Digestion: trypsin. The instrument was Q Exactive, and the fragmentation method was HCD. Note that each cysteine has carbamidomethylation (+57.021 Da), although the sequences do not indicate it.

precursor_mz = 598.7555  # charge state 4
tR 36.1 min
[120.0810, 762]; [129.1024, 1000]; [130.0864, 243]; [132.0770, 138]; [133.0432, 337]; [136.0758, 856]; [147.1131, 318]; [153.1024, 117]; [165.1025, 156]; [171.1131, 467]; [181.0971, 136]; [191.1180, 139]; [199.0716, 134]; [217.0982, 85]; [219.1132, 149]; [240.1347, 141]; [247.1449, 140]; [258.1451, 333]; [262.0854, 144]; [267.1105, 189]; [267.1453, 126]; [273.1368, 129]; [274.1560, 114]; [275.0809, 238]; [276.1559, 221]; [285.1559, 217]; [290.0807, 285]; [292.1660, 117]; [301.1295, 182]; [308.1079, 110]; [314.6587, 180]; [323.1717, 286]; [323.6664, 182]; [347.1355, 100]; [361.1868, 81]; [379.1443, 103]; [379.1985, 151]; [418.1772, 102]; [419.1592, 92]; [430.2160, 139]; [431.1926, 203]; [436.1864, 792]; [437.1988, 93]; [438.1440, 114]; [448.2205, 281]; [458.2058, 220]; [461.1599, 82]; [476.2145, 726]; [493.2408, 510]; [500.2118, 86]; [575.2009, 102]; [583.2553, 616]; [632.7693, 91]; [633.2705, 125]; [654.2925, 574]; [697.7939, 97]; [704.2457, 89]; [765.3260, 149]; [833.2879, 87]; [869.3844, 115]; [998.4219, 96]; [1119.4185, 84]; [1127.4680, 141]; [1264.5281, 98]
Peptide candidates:
- KYSNPTNCYHEESQAFCEK: 99%
Modified residues: only the fixed ones
Mass error: +1.4 ppm
Backbone bonds with an ion: 12 of 18
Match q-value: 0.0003
Neutral mass: 2390.993 Da
Order not fixed by the main ion series: K1-Y2, P5-Y9, S13-Q14
Assigned peaks: 120.0810 = imm. F, 129.1024 = y1-H2O, 130.0864 = y1-NH3, 133.0432 = imm. C(cam), 136.0758 = imm. Y, 147.1131 = y1, 181.0971 = b3-H2O++, 191.1180 = internal-AF-CO, 219.1132 = internal-AF, 258.1451 = y2-H2O, 262.0854 = internal-CE-CO, 267.1105 = internal-HE, 273.1368 = internal-YH-CO, 274.1560 = b2-H2O, 275.0809 = internal-NC, 276.1559 = y2, 290.0807 = internal-CE, 292.1660 = b2, 301.1295 = internal-YH, 308.1079 = internal-FC, 361.1868 = b3-H2O, 379.1443 = internal-AFC, 379.1985 = b3, 418.1772 = y3-H2O, 419.1592 = y3-NH3, 436.1864 = y3, 438.1440 = internal-NCY, 461.1599 = internal-CYH, 476.2145 = b4-NH3, 493.2408 = b4, 575.2009 = internal-NCYH, 583.2553 = y4, 632.7693 = y10++, 633.2705 = b10++, 654.2925 = y5, 697.7939 = b11++, 765.3260 = y6-NH3, 869.3844 = y7, 998.4219 = y8, 1127.4680 = y9, 1264.5281 = y10